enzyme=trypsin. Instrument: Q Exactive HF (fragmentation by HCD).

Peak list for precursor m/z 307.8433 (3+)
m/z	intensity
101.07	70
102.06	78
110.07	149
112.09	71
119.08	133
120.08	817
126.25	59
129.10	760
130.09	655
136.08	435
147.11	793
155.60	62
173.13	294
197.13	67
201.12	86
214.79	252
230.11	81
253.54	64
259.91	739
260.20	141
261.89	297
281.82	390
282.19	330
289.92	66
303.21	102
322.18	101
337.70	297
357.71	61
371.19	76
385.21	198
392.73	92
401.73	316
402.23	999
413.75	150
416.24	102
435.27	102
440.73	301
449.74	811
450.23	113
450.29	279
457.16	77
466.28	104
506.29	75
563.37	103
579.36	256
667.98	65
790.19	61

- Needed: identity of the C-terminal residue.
  It is lysine (K).

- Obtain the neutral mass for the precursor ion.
  Applying (m/z − 1.00728) × 3 yields 920.508 Da.

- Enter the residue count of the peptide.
  It has 7 residues.

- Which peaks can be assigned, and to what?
  147.11 y_1 +K; 303.21 y_2 +R; 450.29 y_3 +F; 563.37 y_4 +L; 282.19 y_4++; 230.11 b_2 +TQ; 129.10 y_1-H2O; 130.09 y_1-NH3; 337.70 y_5-H2O++; 401.73 y_6-H2O++; 402.23 y_6-NH3++; 371.19 internal-QEL; 101.07 imm(Q); 102.06 imm(E); 112.09 imm(R-NH3); 120.08 imm(F)

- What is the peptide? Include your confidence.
  TQELFRK
Confidence: probable, 95%